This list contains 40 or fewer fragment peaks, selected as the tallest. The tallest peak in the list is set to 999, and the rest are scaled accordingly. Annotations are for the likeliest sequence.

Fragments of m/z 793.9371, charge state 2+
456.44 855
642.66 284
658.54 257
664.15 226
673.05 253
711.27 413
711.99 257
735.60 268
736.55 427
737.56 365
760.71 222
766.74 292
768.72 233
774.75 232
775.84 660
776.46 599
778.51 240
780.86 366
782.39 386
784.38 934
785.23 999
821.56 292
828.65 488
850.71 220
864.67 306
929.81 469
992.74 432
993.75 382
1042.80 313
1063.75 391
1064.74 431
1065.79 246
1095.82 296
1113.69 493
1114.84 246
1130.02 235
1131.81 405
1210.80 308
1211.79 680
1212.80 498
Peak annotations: 456.44 -> y(4), 642.66 -> y(6) +SV, 828.65 -> y(8) +GE, 929.81 -> y(9) +T, 1042.80 -> y(10) +L, 673.05 -> y(13)++ +QSS, 658.54 -> b(6), 1131.81 -> b(11), 664.15 -> y(13)-H2O++, 1113.69 -> b(11)-H2O, 785.23 -> prec-H2O++, 1114.84 -> b(11)-H2O isotope
Assignment: IEQSSLTGESVPVIK, firm, 99%
PTMs: none | Monoisotopic mass: 1585.8563 Da | Measured neutral mass: 1585.860 Da

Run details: Species sampled: Selaginella moellendorffii. Conditions of this sample: run type: fraction series; material: green tissue; extract: native protein extract, size exclusion chromatography; fraction: SEC fraction 05. Protease: trypsin. Spectra from Orbitrap Fusion Lumos. Fragment masses are of low resolution, good to about 0.5 m/z.